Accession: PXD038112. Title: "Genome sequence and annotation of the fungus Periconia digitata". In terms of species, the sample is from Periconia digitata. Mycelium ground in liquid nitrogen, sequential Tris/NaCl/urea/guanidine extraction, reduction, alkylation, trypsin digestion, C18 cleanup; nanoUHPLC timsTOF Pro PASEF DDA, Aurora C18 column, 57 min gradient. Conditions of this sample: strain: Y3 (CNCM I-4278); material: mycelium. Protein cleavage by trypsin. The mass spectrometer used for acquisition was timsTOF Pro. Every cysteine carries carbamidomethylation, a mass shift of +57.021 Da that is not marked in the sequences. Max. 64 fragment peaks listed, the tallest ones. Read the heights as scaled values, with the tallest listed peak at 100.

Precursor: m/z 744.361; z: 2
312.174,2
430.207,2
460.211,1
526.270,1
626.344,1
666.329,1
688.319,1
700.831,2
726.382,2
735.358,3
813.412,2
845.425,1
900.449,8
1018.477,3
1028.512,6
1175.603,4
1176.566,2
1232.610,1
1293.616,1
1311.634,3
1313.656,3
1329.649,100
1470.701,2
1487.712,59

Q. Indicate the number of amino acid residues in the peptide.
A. Residue count: 14.

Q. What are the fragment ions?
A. {"312.174": "y2 +HR", "526.270": "y4 +VD", "726.382": "y6 +TV", "813.412": "y7 +S", "900.449": "y8 +S", "1028.512": "y9 +Q", "1175.603": "y10 +F", "1232.610": "y11 +G", "1329.649": "y12 +P", "460.211": "b5", "1176.566": "b12", "1311.634": "y12-H2O", "735.358": "prec-H2O^2", "1487.712": "prec", "430.207": "int. PGFQ"}

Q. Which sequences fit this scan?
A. SAPGFQSSTVVDHR 0.99

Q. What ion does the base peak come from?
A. Peak at m/z 1329.649, assigned y12: the last 12 residues (PGFQSSTVVDHR), charge 1+.

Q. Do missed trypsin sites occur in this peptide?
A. Count: 0.